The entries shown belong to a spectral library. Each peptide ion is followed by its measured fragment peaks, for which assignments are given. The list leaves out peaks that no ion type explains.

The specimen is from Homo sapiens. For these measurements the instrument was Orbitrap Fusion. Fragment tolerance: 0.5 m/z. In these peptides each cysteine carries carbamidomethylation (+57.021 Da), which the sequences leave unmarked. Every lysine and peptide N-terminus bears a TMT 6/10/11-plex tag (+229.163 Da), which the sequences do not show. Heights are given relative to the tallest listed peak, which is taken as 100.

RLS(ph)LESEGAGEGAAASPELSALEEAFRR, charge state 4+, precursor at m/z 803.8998
175.08 = 8 y(1)
193.60 = 5 b(1) 2+
275.10 = 5 y(4) 2+
339.70 = 7 y(5) 2+
405.89 = 17 b(5)-H3PO4 2+
449.21 = 6 b(6)-H3PO4 2+
454.79 = 12 b(5) 2+
496.23 = 5 y(8) 2+
499.33 = 8 b(2)
513.91 = 12 b(7)-H3PO4 2+
539.84 = 5 y(9) 2+
542.31 = 17 b(8)-H3PO4 2+
577.87 = 12 b(9)-H3PO4 2+
591.32 = 5 b(8) 2+
596.42 = 9 y(10) 2+
606.21 = 9 b(10)-H3PO4 2+
626.90 = 7 b(9) 2+
670.89 = 17 b(11)-H3PO4 2+
699.40 = 13 b(12)-H3PO4 2+
709.36 = 20 y(12) 2+
735.07 = 12 b(13)-H3PO4 2+
748.29 = 5 b(12) 2+
752.93 = 16 y(13) 2+
770.48 = 16 b(14)-H3PO4 2+
779.62 = 100 precursor-H3PO4 4+
784.07 = 18 b(13) 2+
788.29 = 15 y(14) 2+
790.30 = 6 y(6)-NH3
824.03 = 33 y(15) 2+
849.48 = 5 b(16)-H3PO4 2+
859.47 = 12 y(16) 2+
887.82 = 27 y(17) 2+
952.58 = 12 y(18) 2+
981.17 = 42 y(19) 2+
1016.65 = 7 y(20) 2+
1045.19 = 31 y(21) 2+
1144.16 = 5 y(23)-H2O 2+
1153.20 = 20 y(23) 2+
1217.83 = 6 y(24) 2+
1400.62 = 7 y(12)-NH3
Certainty: 0.95